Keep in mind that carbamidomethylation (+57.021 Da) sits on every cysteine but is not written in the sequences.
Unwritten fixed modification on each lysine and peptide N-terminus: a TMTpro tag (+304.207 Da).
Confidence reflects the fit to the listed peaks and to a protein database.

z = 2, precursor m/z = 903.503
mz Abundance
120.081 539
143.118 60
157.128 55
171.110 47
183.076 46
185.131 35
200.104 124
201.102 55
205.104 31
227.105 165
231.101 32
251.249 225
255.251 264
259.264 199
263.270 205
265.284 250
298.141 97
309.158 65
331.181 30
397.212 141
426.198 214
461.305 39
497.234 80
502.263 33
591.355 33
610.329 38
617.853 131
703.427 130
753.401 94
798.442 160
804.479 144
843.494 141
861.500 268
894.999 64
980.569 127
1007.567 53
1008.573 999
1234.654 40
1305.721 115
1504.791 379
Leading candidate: GVEITGFPEAQALGL
Confidence: near certain
Alternatives: none in contention
PTMs: only the fixed ones
Share of listed intensity explained: 64%
Cleavages seen: 8 of 14
Order taken from the database: G1-V2, E3-I4, P8-E9, Q11-A12, L13-L15
Ions assigned: b7+ = 1008.57, immonium F = 120.08, b12+ = 1504.79, b6+ = 861.50, int. PEAQ = 426.20, int. PE = 227.11, y8+ = 798.44, b5+ = 804.48, b6-H2O+ = 843.49, b4+ = 703.43, a7+ = 980.57, int. AQ = 200.10, b10+ = 1305.72, int. PEA = 298.14, int. PEAQA = 497.23, precursor-NH3++ = 895.00, b9+ = 1234.65, b2+ = 461.31

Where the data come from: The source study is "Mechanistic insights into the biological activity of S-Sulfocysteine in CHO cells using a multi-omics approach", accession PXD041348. Sampled organism(s): Cricetulus griseus. Conditions of this sample: run type: fraction series; strain: CHO-K1 GS; material: cells; extract: tryptic peptides, high pH reversed-phase fraction; fraction: fraction 2. The digestion used trypsin. Instrument = timsTOF Pro.